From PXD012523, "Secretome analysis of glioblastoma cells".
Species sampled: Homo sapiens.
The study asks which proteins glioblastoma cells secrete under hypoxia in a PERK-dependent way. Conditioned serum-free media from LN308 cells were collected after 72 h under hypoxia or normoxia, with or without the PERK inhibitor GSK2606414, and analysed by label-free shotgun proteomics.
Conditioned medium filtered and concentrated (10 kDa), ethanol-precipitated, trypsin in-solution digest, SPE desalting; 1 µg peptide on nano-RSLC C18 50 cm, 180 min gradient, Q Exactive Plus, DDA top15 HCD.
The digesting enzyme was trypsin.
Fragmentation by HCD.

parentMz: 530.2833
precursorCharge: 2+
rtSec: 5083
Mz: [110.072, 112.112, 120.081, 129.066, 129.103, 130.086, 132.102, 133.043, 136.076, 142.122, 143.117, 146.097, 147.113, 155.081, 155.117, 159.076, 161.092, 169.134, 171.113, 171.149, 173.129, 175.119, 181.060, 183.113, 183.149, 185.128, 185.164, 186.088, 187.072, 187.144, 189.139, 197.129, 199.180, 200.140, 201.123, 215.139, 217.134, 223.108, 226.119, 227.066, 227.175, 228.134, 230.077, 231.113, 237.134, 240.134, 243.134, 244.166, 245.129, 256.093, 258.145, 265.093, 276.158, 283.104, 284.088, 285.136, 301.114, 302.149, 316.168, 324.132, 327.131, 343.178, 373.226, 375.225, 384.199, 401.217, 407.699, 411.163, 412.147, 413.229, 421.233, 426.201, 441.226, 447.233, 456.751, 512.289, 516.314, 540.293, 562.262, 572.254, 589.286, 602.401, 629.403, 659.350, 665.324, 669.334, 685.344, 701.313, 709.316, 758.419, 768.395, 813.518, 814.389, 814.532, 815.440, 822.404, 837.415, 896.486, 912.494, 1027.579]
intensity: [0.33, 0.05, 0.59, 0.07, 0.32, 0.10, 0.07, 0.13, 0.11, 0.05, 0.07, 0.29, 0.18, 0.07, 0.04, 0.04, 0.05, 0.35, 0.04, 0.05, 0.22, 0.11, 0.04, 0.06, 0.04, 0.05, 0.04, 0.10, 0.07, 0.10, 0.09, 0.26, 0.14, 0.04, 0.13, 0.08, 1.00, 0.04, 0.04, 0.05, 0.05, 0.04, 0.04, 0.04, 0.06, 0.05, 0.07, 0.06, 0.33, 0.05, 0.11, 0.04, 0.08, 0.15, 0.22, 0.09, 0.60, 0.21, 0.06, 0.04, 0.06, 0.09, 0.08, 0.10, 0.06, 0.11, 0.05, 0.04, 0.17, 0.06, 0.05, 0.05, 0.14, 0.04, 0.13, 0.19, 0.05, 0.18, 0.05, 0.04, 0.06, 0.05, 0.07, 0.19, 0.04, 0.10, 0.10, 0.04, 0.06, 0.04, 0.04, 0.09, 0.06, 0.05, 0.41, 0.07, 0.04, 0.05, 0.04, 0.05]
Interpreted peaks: -
ID: no peptide assigned
Measured neutral mass: 1058.552 Da